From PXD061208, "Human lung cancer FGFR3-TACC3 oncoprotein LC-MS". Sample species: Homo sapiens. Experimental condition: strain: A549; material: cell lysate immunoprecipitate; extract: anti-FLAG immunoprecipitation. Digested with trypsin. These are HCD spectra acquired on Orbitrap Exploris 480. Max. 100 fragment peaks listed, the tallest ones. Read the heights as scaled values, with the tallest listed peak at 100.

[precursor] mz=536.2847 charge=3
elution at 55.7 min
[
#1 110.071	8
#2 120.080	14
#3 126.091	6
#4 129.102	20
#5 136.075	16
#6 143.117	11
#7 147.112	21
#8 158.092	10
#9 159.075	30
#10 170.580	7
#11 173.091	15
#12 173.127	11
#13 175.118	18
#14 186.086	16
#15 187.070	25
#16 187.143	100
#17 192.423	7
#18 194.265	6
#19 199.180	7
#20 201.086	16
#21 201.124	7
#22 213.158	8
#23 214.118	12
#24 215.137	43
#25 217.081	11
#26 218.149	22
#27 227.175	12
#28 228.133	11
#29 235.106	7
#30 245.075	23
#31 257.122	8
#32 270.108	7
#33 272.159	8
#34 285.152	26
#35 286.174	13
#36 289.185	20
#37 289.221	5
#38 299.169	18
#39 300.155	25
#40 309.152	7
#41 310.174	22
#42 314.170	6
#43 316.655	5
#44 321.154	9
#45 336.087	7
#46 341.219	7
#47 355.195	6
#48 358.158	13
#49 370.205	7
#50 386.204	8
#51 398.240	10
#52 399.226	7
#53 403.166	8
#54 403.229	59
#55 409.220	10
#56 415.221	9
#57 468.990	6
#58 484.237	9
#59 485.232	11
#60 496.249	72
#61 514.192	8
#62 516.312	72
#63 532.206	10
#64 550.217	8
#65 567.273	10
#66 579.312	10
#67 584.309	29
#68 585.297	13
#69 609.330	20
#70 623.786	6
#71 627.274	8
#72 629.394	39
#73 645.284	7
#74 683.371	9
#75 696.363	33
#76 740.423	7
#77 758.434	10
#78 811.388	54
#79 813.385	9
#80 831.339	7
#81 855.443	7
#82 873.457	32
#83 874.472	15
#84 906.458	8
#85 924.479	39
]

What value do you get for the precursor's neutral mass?
1605.832 Da, i.e. (m/z − 1.00728) × 3.

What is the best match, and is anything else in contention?
DALVNAVIDSLSAYR [0.99]

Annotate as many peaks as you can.
imm Y 136.075; y1-NH3 158.092; a2 159.075; y1 175.118; b2 187.070; a3 272.159; b3 300.155; y2-NH3 321.154; internal-ALVN 398.240; b4 399.226; y3 409.220; internal-VIDS 415.221; y4 496.249; b6-NH3 567.273; b6 584.309; y5 609.330; b7 683.371; y6 696.363; y7 811.388; y8-H2O 906.458; y8 924.479

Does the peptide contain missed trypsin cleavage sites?
No missed cleavages.

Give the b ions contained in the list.
b2, b3, b4, b6 and b7.